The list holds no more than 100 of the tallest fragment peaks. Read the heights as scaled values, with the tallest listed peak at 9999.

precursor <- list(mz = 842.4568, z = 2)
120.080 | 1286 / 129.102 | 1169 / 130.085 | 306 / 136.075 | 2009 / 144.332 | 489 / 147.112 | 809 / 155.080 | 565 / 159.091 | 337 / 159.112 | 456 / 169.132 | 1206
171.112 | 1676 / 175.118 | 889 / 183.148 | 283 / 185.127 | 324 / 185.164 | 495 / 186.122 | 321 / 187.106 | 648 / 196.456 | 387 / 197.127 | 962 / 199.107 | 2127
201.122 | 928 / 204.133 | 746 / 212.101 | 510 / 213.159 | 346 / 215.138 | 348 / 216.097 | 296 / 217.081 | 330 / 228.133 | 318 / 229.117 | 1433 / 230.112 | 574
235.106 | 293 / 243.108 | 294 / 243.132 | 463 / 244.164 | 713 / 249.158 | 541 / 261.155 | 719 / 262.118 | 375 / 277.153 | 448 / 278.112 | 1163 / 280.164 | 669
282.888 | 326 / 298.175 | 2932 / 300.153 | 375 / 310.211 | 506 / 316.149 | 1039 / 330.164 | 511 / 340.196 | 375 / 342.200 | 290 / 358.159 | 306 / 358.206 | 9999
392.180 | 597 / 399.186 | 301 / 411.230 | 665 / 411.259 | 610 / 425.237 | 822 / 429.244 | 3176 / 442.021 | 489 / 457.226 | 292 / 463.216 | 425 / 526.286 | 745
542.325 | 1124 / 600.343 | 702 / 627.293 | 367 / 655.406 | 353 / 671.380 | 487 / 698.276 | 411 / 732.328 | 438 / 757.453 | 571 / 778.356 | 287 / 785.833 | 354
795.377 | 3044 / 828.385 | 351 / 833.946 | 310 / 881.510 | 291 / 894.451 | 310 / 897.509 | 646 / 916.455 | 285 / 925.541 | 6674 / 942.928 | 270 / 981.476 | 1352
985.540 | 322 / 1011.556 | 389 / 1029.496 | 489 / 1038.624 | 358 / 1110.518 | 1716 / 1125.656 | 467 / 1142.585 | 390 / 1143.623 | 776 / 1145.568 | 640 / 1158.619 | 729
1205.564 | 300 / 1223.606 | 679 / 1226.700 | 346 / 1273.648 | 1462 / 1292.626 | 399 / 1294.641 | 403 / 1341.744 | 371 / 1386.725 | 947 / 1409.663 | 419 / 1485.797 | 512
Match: TPVLDFNNQLLAPGGK (confidence 0.99)
Modified residues: none
Formula: C76H122N20O23
Precursor error: -0.1 ppm
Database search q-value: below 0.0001
Annotation: [(147.11, "y1"), (204.13, "y2"), (261.16, "y3"), (358.21, "y4"), (429.24, "y5"), (542.33, "y6"), (655.41, "y7"), (897.51, "y9"), (1011.56, "y10"), (1158.62, "y11"), (1273.65, "y12"), (1386.73, "y13"), (1485.80, "y14"), (199.11, "b2"), (298.18, "b3"), (411.26, "b4"), (526.29, "b5"), (1029.50, "b9"), (1142.59, "b10"), (129.10, "y1-H2O"), (130.09, "y1-NH3"), (186.12, "y2-H2O"), (187.11, "y2-NH3"), (340.20, "y4-H2O"), (280.16, "b3-H2O"), (171.11, "a2"), (833.95, "precursor-NH3++"), (155.08, "internal PG"), (169.13, "internal PV-CO"), (185.13, "internal LA"), (185.16, "internal VL-CO"), (197.13, "internal PV"), (201.12, "internal LD-CO"), (212.10, "internal PGG"), (213.16, "internal VL"), (229.12, "internal LD"), (243.11, "internal NQ"), (262.12, "internal FN"), (310.21, "internal PVL"), (425.24, "internal PVLD"), (120.08, "Imm-F")]
Probably mixed in: YLDALESVPTMYQR, charge 2, m/z 843.41; its peaks: y1 175.12, b2 277.15, b3 392.18, b4 463.22, y6 795.38, y7 894.45, y8 981.48, y9 1110.52, y10 1223.61, y11 1294.64, y12 1409.66

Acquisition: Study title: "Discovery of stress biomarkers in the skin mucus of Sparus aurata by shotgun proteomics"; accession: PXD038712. The sample originates from Sparus aurata. Experimental condition: material: skin mucus; treatment: hypoxia. The sample was digested using trypsin. The mass spectrometer was Q Exactive.